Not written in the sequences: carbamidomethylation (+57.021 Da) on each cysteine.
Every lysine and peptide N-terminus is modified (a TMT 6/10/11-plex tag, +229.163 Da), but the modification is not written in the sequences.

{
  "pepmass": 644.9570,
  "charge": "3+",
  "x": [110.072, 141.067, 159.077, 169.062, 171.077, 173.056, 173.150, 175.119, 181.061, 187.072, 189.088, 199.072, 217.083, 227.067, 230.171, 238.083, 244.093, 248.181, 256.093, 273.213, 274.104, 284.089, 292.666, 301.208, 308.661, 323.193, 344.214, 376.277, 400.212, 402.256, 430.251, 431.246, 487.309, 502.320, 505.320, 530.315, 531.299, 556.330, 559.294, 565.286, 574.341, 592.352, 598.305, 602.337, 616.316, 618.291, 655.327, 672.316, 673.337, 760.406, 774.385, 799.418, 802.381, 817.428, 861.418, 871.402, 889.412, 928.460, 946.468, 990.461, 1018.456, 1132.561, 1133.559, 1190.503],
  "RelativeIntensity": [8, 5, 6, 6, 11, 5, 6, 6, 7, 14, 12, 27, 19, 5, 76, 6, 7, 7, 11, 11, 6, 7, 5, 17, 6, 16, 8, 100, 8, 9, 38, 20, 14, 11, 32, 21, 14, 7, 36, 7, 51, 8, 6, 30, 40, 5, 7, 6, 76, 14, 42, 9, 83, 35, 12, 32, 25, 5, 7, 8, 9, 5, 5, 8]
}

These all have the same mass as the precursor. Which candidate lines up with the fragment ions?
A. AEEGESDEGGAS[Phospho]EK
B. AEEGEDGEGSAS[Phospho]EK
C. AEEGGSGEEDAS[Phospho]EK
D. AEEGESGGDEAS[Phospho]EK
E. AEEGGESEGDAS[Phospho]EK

Select E (AEEGGESEGDAS[Phospho]EK). The counts of b and y ions that match are 8 for A, 8 for B, 10 for C, 10 for D and 12 for E.

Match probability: 99%
Annotation: {"159.077": "int. EG-CO", "169.062": "int. EG-H2O", "173.056": "int. GD", "187.072": "int. EG", "189.088": "int. ES-CO", "199.072": "int. ES-H2O", "217.083": "int. ES", "230.171": "whole tag", "244.093": "int. EGG", "256.093": "int. GES-H2O", "273.213": "a1", "274.104": "int. GES", "301.208": "b1", "323.193": "y4-H3PO4^2", "376.277": "y1", "402.256": "a2", "430.251": "b2", "487.309": "y2-H2O", "505.320": "y2", "531.299": "a3", "559.294": "b3", "574.341": "y3-H3PO4", "598.305": "b4-H2O", "616.316": "b4", "655.327": "b5-H2O", "672.316": "y3", "673.337": "b5", "760.406": "y5-H3PO4", "774.385": "a6", "802.381": "b6", "817.428": "y6-H3PO4", "861.418": "a7", "871.402": "b7-H2O", "889.412": "b7", "946.468": "y7-H3PO4", "990.461": "a8", "1018.456": "b8", "1190.503": "b10"}